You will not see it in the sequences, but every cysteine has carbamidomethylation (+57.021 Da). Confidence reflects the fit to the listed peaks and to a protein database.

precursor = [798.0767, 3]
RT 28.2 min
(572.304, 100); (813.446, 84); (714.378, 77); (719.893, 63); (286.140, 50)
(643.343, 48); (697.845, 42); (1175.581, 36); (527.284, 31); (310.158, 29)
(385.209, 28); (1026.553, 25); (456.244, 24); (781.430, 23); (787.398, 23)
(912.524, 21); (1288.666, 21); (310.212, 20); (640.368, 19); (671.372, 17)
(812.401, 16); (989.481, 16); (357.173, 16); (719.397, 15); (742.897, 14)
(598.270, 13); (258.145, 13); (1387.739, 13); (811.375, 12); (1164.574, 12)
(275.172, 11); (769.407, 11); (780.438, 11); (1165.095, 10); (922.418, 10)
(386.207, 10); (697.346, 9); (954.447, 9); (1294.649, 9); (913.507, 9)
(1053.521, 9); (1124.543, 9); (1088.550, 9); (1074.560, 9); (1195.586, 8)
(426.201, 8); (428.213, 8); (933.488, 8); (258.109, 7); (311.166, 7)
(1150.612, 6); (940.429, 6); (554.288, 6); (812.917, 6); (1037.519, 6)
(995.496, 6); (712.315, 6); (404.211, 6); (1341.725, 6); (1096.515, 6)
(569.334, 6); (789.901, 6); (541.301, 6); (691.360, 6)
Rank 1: ADVVAALEGGEK(bio)NVVAAPAEQK [fairly confident]
Chemical formula: C103H170N28O35S | Theoretical neutral mass: 2391.2104 Da | Precursor error: -0.9 ppm | Share of listed intensity explained: 52% | Cleavages seen: 14 of 21
Identified fragments: 258.109 (int. EQ) | 258.145 (a3) | 275.172 (y2) | 286.140 (b3) | 385.209 (b4) | 386.207 (y3-18) | 404.211 (y3) | 426.201 (int. PAEQ) | 456.244 (b5) | 527.284 (b6) | 554.288 (y5-18) | 572.304 (y5) | 640.368 (b7) | 643.343 (y6) | 697.346 (y7-17) | 714.378 (y7) | 769.407 (b8) | 812.401 (y14^2) | 813.446 (y8) | 912.524 (y9) | 933.488 (y16^2) | 995.496 (y18-18^2) | 1026.553 (y10)

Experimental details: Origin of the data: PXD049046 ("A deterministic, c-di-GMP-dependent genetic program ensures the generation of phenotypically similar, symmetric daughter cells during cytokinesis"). The sample derives from Myxococcus xanthus. Sample conditions: material: cells; treatment: biotin 100 µM and cephalexin 35 µg/ml; time: 4 h; medium: 1% CTT liquid medium; extract: streptavidin enrichment of biotinylated proteins, on-bead tryptic digest. Protease: trypsin. Fragmentation was carried out by HCD, with Orbitrap Exploris 480 as the instrument.